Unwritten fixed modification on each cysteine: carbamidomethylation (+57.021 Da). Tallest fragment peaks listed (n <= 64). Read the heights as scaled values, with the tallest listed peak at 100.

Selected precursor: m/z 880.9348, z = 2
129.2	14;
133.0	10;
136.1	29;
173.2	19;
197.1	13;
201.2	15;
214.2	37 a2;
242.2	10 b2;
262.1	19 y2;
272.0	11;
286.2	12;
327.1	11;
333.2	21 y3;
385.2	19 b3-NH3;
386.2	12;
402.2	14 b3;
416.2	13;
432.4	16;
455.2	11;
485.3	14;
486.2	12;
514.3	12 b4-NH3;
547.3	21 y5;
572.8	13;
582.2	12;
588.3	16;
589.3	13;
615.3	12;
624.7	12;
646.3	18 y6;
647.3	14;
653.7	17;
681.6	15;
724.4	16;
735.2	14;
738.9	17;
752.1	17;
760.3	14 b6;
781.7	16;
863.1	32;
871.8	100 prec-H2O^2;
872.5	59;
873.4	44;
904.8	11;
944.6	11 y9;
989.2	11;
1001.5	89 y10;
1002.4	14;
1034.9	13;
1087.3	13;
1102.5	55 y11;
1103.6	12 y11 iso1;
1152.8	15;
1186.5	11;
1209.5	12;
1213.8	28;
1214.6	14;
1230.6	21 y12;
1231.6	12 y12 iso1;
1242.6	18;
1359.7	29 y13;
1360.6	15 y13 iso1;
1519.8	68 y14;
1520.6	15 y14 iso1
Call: QICEQTGANLVDVASR, almost certain, 99%
PTMs: only the fixed ones | Formula: C71H121N23O27S | Calculated mass: 1759.8523 Da | Precursor error: +1.6 ppm | Share of listed intensity explained: 46% | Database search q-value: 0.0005 | Protein match: Macrophage mannose receptor 1 (mrc1a, A0A0R4INM0) | Measured neutral mass: 1759.855 Da | Order not fixed by the main ion series: Q1-I2, A8-L10, D12-V13, S15-R16

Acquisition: The sample comes from Danio rerio. Recorded for this sample: material: extracellular vesicles. The protein sample was treated with trypsin for digestion. Setup: LTQ Orbitrap, HCD. Fragments were measured at unit resolution, so match them within 0.5 m/z.